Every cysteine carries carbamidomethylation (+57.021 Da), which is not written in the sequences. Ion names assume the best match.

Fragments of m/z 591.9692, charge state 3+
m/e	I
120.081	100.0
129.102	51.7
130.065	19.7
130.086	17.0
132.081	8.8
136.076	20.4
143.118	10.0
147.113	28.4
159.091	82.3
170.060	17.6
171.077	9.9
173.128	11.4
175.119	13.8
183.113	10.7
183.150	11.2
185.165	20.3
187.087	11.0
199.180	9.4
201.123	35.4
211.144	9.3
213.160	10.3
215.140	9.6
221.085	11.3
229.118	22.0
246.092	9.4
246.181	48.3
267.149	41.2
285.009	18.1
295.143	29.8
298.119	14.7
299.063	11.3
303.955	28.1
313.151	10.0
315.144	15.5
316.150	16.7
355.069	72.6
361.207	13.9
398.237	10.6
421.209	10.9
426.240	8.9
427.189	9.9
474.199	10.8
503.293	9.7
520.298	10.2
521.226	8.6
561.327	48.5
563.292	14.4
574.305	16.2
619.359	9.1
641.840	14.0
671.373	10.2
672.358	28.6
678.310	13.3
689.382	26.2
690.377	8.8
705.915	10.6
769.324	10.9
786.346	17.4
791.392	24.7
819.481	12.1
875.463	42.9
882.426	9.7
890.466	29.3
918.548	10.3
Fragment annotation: 147.113 = y1 +K, 246.181 = y2 +V, 361.207 = y3 +D, 561.327 = y5 +SI, 689.382 = y6 +Q, 875.463 = y7 +W, 229.118 = b2 +LD, 474.199 = b4 +MN, 786.346 = b8, 129.102 = y1-H2O, 130.086 = y1-NH3, 671.373 = y6-H2O, 672.358 = y6-NH3, 641.840 = y12-H2O++, 769.324 = b8-NH3, 201.123 = a2, 313.151 = PGTG internal, 316.150 = SID internal, 159.091 = imm. W
Leading candidate: LDMNPGTGIWQSIDVK 99%
Formula: C78H124N20O25S
Calculated monoisotopic mass: 1772.8767 Da
Precursor error: +5.1 ppm
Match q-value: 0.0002

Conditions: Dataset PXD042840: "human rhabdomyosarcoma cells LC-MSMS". Derived from Homo sapiens. Digestion enzyme: trypsin. The instrument in this experiment was Q Exactive HF; ions were fragmented by HCD.